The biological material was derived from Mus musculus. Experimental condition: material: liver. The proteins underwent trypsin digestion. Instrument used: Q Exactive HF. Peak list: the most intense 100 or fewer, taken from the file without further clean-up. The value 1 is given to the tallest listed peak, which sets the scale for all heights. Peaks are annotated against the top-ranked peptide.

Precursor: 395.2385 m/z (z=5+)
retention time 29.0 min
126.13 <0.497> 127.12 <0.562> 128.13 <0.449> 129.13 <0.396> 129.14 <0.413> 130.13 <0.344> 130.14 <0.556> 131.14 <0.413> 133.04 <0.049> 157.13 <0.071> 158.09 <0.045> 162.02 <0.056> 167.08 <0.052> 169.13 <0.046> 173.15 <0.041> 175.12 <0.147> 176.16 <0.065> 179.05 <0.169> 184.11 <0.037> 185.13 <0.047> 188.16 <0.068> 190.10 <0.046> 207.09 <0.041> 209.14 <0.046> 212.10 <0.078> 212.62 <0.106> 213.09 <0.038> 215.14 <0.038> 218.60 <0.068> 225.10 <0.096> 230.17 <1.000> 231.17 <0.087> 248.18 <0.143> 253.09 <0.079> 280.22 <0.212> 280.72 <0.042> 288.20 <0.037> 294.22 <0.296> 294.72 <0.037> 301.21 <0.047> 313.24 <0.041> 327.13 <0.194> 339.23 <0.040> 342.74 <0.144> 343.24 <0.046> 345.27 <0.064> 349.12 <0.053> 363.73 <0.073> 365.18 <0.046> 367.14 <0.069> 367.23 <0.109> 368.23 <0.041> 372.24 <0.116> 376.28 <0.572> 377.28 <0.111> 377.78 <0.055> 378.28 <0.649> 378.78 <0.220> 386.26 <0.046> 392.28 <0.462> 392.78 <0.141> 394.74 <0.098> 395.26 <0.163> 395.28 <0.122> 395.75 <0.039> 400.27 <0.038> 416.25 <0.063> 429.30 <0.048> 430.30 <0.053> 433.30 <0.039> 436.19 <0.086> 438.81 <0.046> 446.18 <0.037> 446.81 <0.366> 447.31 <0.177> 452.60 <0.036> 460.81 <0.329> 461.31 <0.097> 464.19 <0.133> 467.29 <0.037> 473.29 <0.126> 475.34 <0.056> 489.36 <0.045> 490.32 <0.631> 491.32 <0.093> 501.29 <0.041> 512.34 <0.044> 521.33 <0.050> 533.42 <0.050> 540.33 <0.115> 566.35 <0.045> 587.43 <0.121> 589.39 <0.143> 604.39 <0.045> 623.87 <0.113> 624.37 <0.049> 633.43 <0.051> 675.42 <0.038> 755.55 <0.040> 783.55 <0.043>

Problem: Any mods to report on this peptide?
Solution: Yes, it bears a TMT 6/10/11-plex tag on the N-terminus, a TMT 6/10/11-plex tag on K1 and a TMT 6/10/11-plex tag on K11.

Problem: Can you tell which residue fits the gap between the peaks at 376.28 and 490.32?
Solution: The observed gap, 114.04, agrees with the residue mass of asparagine (N), 114.04.

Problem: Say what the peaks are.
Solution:
230.17	cleaved tag
490.32	y2
376.28	y1
127.12	reporter
130.14	reporter
126.13	reporter
392.28	b3(2+)
128.13	reporter
129.14	reporter
131.14	reporter
129.13	reporter
130.13	reporter
460.81	b4(2+)
294.22	b1(2+)
327.13	int. PND
342.74	b2(2+)
589.39	y3
392.78	b3(2+) iso1
464.19	int. HPND
473.29	y2-17
587.43	b1
623.87	b7(2+)
377.28	y1 iso1
461.31	b4(2+) iso1
491.32	y2 iso1
231.17	cleaved tag iso1
363.73	y4(2+)
367.14	int. NDH
416.25	b7(3+)
624.37	b7(2+) iso1
343.24	b2(2+) iso1
566.35	b6(2+)
783.55	b3
755.55	a3
294.72	b1(2+) iso1

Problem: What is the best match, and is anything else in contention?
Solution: [+229.1629]-K[+229.1629]PVHPNDHVNK[+229.1629] 99%

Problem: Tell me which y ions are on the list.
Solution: y1, y2, y3 and y4.

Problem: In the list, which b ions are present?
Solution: b1, b2, b3, b4, b6 and b7.